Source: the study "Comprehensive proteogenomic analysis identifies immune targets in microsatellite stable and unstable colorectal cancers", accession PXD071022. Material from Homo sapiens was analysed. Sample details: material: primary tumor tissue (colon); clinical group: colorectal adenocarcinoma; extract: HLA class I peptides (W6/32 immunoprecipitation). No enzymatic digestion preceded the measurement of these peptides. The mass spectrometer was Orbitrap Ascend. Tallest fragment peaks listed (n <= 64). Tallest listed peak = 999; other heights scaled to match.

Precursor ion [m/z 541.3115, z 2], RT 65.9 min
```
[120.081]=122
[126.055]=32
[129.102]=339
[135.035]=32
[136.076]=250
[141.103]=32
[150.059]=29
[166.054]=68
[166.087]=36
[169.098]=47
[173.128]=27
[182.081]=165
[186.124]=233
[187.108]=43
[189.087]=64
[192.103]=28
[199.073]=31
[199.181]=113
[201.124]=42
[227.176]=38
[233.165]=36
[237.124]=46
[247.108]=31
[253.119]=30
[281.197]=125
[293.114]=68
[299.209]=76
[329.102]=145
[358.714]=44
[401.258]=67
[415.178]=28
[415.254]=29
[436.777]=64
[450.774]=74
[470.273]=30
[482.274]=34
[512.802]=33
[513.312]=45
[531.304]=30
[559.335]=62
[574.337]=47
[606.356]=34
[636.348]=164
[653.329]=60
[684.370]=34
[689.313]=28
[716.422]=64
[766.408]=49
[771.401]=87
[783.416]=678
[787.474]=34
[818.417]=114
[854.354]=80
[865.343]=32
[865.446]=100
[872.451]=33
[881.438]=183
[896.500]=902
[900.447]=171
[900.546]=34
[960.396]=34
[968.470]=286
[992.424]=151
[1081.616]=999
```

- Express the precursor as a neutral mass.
  The value is 1080.608 Da, the product of (m/z − 1.00728) and 2.

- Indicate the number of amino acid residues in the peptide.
  A total of 9 residues.

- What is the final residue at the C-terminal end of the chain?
  Tyrosine, written Y.

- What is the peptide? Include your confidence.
  1. GKLFNRIAY, probability 0.99

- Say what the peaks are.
  120.081 = imm F, 136.076 = imm Y, 169.098 = b2-17, 182.081 = y1, 186.124 = b2, 253.119 = y2, 281.197 = b3-18, 299.209 = b3, 358.714 = b6(2+), 415.254 = b7(2+), 450.774 = b8(2+), 512.802 = y8(2+), 531.304 = LFNR internal, 636.348 = y5, 716.422 = b6, 783.416 = y6, 896.500 = y7, 900.546 = b8, 1081.616 = precursor
Another precursor seems to contribute: ISDLIRDSY (2+), giving 201.124 = b2, 653.329 = y5, 766.408 = y6, 881.438 = y7, 968.470 = y8